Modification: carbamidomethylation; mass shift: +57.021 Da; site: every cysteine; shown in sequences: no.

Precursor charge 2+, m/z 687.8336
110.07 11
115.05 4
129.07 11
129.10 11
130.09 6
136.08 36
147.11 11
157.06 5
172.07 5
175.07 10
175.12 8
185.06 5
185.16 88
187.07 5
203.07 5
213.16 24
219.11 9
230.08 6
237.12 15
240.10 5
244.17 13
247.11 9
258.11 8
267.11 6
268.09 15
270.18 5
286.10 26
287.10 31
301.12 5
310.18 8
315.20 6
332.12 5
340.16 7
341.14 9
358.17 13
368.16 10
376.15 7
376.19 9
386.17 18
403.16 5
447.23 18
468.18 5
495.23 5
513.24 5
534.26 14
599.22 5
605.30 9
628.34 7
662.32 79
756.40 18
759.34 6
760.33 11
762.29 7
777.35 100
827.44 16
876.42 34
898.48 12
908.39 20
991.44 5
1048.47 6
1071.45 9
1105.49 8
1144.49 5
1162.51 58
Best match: IVGGGDVN[+0.9840]GASAGSGR
Conf.: 99%
Mods: deamidation on N8
Elemental formula: C54H91N19O23
Intensity explained: 57%
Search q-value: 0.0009
Order not fixed by the main ion series: I1-V2, G13-G15
Assignments: y1 = 175.12 | y4 = 376.19 | y5 = 447.23 | y6 = 534.26 | y7 = 605.30 | y8 = 662.32 | y9 = 777.35 | y10 = 876.42 | y11 = 991.44 | y12 = 1048.47 | y13 = 1105.49 | y14 = 1162.51 | b2 = 213.16 | b3 = 270.18 | y9-H2O = 759.34 | y9-NH3 = 760.33 | y14-H2O = 1144.49 | a2 = 185.16 | GG internal = 115.05 | GA internal = 129.07 | GGG internal = 172.07 | GGD internal = 230.08 | GGGD internal = 287.10

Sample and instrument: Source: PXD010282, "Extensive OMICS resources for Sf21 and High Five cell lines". The study covers Spodoptera frugiperda and Trichoplusia ni. The sample: strain: Sf21; material: cells; extract: tryptic peptides, high pH reversed-phase prefractionated; method: MaxQuant Andromeda peak list, HCD FTMS. Proteolysis was carried out with trypsin. These are deconvoluted peaks, so an ion of higher charge, the precursor included, can appear at its 1+ m/z.